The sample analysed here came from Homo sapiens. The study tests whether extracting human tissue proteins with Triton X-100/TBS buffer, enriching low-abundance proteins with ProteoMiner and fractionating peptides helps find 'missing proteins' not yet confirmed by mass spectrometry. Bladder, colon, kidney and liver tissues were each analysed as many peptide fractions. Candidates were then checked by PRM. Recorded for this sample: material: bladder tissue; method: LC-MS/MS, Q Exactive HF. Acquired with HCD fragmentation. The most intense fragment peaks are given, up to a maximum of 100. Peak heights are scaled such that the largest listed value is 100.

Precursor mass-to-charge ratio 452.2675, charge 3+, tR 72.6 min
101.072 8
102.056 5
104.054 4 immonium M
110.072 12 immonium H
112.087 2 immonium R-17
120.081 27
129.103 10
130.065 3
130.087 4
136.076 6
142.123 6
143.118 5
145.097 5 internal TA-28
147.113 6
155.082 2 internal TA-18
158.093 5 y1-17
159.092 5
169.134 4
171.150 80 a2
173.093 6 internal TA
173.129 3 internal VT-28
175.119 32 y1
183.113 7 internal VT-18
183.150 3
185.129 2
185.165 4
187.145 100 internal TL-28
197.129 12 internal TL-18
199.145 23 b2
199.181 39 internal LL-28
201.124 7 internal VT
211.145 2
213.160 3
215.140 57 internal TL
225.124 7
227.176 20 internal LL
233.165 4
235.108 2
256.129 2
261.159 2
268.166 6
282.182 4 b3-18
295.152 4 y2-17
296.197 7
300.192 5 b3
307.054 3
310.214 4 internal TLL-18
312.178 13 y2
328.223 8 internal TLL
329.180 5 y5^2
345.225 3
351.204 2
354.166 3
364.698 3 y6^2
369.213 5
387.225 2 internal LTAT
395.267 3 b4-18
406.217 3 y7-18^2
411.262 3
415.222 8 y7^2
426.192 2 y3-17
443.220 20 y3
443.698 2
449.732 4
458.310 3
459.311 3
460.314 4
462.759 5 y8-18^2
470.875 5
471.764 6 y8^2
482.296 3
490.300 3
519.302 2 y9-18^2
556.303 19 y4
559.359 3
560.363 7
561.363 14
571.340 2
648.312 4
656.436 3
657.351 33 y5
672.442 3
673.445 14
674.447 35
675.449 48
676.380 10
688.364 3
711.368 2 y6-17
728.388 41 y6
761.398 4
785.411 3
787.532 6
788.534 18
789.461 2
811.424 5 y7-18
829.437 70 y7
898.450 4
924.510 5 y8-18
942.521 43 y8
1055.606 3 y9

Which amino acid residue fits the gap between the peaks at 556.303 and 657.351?
Gap: 101.048 | Match: threonine (T) | Residue mass: 101.048

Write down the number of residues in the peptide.
The peptide is 12 residues long.

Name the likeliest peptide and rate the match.
VVTLLTATLMHR (prob. 99%)

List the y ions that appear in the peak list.
y1, y2, y3, y4, y5, y6, y7, y8 and y9.

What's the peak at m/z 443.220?
The signal at m/z 443.220 corresponds to y3, namely the last 3 residues (MHR), charge 1+.

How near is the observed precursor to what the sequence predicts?
m/z (calc) = 452.2674; error = +0.3 ppm.

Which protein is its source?
Transmembrane protein 161A (TMEM161A, Q9NX61), residues 9 to 20.